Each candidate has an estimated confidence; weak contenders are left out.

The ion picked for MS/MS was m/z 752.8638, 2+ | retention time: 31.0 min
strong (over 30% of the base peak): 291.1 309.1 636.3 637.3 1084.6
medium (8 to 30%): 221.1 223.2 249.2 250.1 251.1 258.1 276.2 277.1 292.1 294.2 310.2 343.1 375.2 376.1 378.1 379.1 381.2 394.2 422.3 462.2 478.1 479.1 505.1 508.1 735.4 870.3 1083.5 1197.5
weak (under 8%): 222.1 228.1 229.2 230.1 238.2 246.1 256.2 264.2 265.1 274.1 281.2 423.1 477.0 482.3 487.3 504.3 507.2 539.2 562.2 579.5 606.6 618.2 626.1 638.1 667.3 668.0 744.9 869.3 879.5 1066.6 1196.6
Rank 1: NGHIGFNEPGTSFK (0.99)
Modified residues: none
Formula: C67H97N19O21
Error: +1.6 ppm
Intensity explained: 40%
Bonds covered: 10 of 13
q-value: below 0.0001
Protein: Glucosamine-6-phosphate deaminase 1 (nagB, O35000)
Organism: Bacillus subtilis
Observed mass: 1503.713 Da
Stretches of unproven order: N1-G2, N7-E8, F13-K14
Identified fragments: 294.2 y2; 381.2 y3; 482.3 y4; 539.2 y5; 636.3 y6; 879.5 y8; 1083.5 y10; 1196.6 y11; 667.3 y12^2+; 309.1 b3; 422.3 b4; 479.1 b5; 869.3 b8; 276.2 y2-H2O; 291.1 b3-H2O; 462.2 b5-NH3; 281.2 a3; 394.2 a4

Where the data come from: The sample was prepared from Bacillus subtilis subsp. subtilis NCIB 3610 = ATCC 6051 = DSM 10. Conditions of this sample: strain: NCIB 3610; material: pellicle biofilm cells; time: 32 h. Protein cleavage by trypsin. Peptides were fragmented with HCD. Fragment m/z values are accurate only to about 0.5.